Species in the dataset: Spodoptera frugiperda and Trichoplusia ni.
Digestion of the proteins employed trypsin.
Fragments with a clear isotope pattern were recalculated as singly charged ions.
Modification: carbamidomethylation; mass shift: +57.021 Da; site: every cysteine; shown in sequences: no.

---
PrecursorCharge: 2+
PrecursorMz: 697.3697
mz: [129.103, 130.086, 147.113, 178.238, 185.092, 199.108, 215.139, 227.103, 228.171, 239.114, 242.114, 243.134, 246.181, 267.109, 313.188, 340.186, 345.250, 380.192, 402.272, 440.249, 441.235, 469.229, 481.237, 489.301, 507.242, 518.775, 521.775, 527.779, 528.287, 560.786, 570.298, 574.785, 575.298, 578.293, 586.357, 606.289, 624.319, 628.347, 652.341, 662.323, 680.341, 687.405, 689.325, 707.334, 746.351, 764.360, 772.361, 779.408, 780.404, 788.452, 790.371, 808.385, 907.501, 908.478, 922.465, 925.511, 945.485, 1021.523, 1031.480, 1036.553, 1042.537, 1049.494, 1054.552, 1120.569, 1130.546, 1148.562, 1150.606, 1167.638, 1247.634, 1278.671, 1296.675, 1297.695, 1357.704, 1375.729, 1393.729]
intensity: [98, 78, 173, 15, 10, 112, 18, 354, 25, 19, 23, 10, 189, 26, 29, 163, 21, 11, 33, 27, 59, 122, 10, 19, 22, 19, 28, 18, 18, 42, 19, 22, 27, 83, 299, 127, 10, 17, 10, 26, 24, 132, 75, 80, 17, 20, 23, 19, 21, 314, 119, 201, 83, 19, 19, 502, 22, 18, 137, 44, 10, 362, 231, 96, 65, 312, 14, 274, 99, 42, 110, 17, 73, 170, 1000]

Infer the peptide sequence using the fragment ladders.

The precursor is at m/z 697.3697, its charge is 2+, and its neutral mass is 1392.725 Da.

y-ion ladder, read starting at the C-terminus, from H2O plus a proton (19.018):
y1 147.113: +128.095 = K
y2 246.181: +99.068 = V
y3 345.250: +99.069 = V
y4 402.272: +57.022 = G
y5 489.301: +87.029 = S
y6 586.357: +97.056 = P
y7 687.405: +101.048 = T
y8 788.452: +101.047 = T
y9 925.511: +137.059 = H
y10 1054.552: +129.041 = E
y11 1167.638: +113.086 = L/I
y12 1296.675: +129.037 = E
Subtract the last y ion from the whole peptide (MH+): 97.06 = P

b series, read from the N-terminus, starting from a proton (1.007):
b2 227.103: +226.096 = a gap that could be E + P
b3 340.186: +113.083 = L/I
b4 469.229: +129.043 = E
b5 606.289: +137.060 = H
b6 707.334: +101.045 = T
b7 808.385: +101.051 = T
b? 1049.494: +241.109 = a gap, left open
b? 1148.562: +99.068 = V
b? 1247.634: +99.072 = V
Step from the final b ion to the whole peptide (MH+ - H2O): 128.09 = K

The peptide in the match is PEIEHTTPSGVVK, at 1392.725 Da by calculation. The ladders do not distinguish L from I.

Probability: 99%
Assigned peaks: y1-H2O 129.103; y1-NH3 130.086; y1 147.113; int(PS) 185.092; a2 199.108; int(EI-CO) 215.139; b2 227.103; y2-H2O 228.171; int(HT) 239.114; int(PSG) 242.114; int(EI) 243.134; y2 246.181; int(EH) 267.109; b3 340.186; y3 345.250; int(IEH) 380.192; y4 402.272; int(PSGVV) 440.249; a4 441.235; b4 469.229; int(IEHT) 481.237; y5 489.301; y10-H2O²⁺ 518.775; y10²⁺ 527.779; b11²⁺ 574.785; a5 578.293; y6 586.357; b5 606.289; b12²⁺ 624.319; y7 687.405; b6-H2O 689.325; b6 707.334; y8 788.452; b7-H2O 790.371; b7 808.385; y9-H2O 907.501; y9-NH3 908.478; y9 925.511; b10-H2O 1031.480; y10-H2O 1036.553; b10 1049.494; y10 1054.552; a11 1120.569; b11-H2O 1130.546; b11 1148.562; y11-NH3 1150.606; y11 1167.638; b12 1247.634; y12-H2O 1278.671; y12 1296.675; parent 1393.729